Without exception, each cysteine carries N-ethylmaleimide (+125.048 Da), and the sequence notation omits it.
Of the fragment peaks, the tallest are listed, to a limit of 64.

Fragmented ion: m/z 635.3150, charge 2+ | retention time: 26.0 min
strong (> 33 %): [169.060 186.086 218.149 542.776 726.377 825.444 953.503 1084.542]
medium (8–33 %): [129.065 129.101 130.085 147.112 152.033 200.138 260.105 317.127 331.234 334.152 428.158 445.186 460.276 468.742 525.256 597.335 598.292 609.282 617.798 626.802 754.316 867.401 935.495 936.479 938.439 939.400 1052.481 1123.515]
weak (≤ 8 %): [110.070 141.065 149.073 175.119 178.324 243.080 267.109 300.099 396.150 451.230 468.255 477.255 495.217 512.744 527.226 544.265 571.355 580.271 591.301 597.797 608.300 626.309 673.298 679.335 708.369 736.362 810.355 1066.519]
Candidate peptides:
#1 GQMQVEHEIAK [confident]
Elemental formula: C53H88N16O18S
Bonds covered: 9 of 10
Ion assignments:
m/z 147.11: y1 +K
m/z 218.15: y2 +A
m/z 331.23: y3 +I
m/z 460.28: y4 +E
m/z 597.34: y5 +H
m/z 726.38: y6 +E
m/z 825.44: y7 +V
m/z 953.50: y8 +Q
m/z 477.26: y8^2
m/z 1084.54: y9 +M
m/z 542.78: y9^2
m/z 186.09: b2 +GQ
m/z 317.13: b3 +M
m/z 445.19: b4 +Q
m/z 673.30: b6 +VE
m/z 810.36: b7 +H
m/z 939.40: b8 +E
m/z 1052.48: b9 +I
m/z 1123.52: b10 +A
m/z 129.10: y1-H2O
m/z 130.09: y1-NH3
m/z 200.14: y2-H2O
m/z 708.37: y6-H2O
m/z 935.50: y8-H2O
m/z 936.48: y8-NH3
m/z 468.26: y8-H2O^2
m/z 468.74: y8-NH3^2
m/z 597.80: y10-H2O^2
m/z 598.29: y10-NH3^2
m/z 169.06: b2-NH3
m/z 300.10: b3-NH3
m/z 428.16: b4-NH3
m/z 527.23: b5-NH3
m/z 626.31: precursor-H2O^2
m/z 626.80: precursor-NH3^2
m/z 260.11: internal QM
m/z 267.11: internal EH
m/z 396.15: internal EHE
m/z 451.23: internal HEIA
m/z 495.22: internal VEHE
m/z 110.07: imm(H)

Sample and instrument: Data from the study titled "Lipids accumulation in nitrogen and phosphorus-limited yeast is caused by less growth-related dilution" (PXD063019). The study's record names Yarrowia lipolytica and Rhodotorula toruloides. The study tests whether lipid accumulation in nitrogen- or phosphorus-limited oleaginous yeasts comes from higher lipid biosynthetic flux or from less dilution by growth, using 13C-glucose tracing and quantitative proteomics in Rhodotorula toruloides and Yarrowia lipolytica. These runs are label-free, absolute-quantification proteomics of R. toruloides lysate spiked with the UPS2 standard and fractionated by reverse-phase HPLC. Experimental condition: strain: IFO0880; material: cells; method: label-free data-dependent acquisition, Orbitrap Fusion Lumos. The peptides result from digestion with trypsin. Fragmented by HCD.